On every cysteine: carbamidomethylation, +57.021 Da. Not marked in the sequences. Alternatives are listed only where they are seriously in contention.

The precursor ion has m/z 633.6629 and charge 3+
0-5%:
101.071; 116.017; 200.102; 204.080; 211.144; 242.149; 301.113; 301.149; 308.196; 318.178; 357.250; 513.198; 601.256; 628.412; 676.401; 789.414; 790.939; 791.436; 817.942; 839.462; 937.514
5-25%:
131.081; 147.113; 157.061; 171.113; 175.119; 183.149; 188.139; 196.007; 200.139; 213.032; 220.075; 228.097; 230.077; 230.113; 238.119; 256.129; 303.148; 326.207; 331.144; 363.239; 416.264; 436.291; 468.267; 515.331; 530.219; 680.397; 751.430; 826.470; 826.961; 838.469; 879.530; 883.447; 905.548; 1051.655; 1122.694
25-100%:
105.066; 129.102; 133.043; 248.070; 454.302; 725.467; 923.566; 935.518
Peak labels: 175.12 y1; 416.26 y3; 515.33 y4; 628.41 y5; 725.47 y6; 363.24 y6++; 923.57 y8; 1051.66 y9; 1122.69 y10; 676.40 y12++; 790.94 y14++; 826.47 y15++; 248.07 b2; 905.55 y8-H2O; 817.94 y15-NH3++; 220.08 a2; 301.11 internal AND; 301.15 internal TQA; 454.30 internal LVLQ; 101.07 Imm-Q; 133.04 Imm-C(cam); 791.44 y14++ isotope
What it could be:
1. SCANDTQAKPTPLVLQR (0.99)
Monoisotopic mass: 1897.9680 Da | Error: -0.6 ppm | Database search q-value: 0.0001 | Protein match: Fatty acid synthase subunit beta (cel-2, V5IMJ4) | Location: 1978-1994 | Taxon: Neurospora crassa | Stretches of unproven order: S1-C2, N4-D5, T6-Q7, P10-T11, L15-Q16

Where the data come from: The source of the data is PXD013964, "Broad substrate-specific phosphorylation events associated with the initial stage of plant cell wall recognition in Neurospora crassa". Source species: Neurospora crassa. Experimental condition: strain: FGSC 2489; genotype: wild type; medium: Vogel's salts, pre-grown on 2% sucrose; treatment: glucomannodextrins; dose: 2 mM; time: 2 minute. The protease here was trypsin. MS instrument: Q Exactive.